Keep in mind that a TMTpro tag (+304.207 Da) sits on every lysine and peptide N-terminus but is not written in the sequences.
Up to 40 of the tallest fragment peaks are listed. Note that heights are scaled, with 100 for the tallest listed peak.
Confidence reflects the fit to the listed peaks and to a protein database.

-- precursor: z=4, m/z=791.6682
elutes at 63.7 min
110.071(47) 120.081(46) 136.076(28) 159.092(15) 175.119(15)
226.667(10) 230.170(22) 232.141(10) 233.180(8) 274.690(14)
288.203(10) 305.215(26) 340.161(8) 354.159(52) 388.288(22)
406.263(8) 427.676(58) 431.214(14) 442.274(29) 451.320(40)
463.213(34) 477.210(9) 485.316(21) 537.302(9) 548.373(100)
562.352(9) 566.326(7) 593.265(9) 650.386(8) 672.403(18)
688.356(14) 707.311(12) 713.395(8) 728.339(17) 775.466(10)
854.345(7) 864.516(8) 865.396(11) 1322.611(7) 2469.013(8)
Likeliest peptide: HC(triox)NM(ox)VLENVKEMWTEVPK 40%
Measured neutral mass: 3162.644 Da
Peak labels: 548.373 y2; 427.676 b4²⁺; 354.159 b3²⁺; 110.071 imm H; 451.320 y1; 442.274 b1; 305.215 tag ion; 159.092 imm W; 274.690 y2²⁺; 707.311 b3; 775.466 int(ENVK); 593.265 b2; 477.210 b5²⁺; 562.352 int(KE); 854.345 b4

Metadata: Derived from Homo sapiens. The digest was prepared with trypsin. Instrument used: Orbitrap Exploris 480. Fragmentation used: HCD.